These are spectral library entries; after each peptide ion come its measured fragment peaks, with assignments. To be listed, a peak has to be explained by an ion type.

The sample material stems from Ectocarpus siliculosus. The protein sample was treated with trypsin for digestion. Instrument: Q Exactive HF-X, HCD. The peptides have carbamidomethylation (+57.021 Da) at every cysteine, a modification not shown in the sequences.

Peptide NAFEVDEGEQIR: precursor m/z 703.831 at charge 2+
102.0553 51 imm. E
112.0871 26 imm. R-NH3
120.0809 73 imm. F
157.1084 51 y1-H2O
158.0924 53 a2
175.1189 100 y1
186.0872 47 b2
333.1558 49 b3
602.3269 22 y5
731.3707 32 y6
846.3934 52 y7
945.4620 43 y8
1074.5079 46 y9
1221.5725 20 y10
ID confidence: secure, 99%